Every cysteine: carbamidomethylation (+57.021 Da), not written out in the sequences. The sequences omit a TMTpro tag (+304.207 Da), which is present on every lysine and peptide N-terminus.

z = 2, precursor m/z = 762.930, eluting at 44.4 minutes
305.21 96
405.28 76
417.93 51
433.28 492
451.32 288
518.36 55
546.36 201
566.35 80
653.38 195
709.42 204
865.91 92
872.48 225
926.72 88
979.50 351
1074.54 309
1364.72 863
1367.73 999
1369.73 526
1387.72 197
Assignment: QIYYSDK (0.99)
Molecular formula: C58[13C]14H111N11[15N]4O20 | Calculated mass: 1523.8481 Da | Explained intensity: 48% | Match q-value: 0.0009 | Measured neutral mass: 1523.845 Da | Residues whose order the peaks leave open: none
Labelled peaks: 433.28: b1 | 979.50: y5 | 1074.54: b6 | 451.32: y1 | 872.48: b4 | 709.42: b3 | 546.36: b2 | 653.38: y3 | 305.21: cleaved tag | 566.35: y2 | 405.28: a1 | 518.36: a2

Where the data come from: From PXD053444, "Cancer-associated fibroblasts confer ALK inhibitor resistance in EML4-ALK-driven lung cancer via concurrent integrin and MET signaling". Sample source (organism): Homo sapiens. Sample conditions: run type: fraction series; extract: whole proteome (no phospho-enrichment); tmt channels: vehicle (DMSO) or ALK inhibitor (AL1), monoculture or coculture with fibroblasts, 4 replicates each; fraction: 16. Enzyme used for proteolysis: trypsin. MS used: Q Exactive.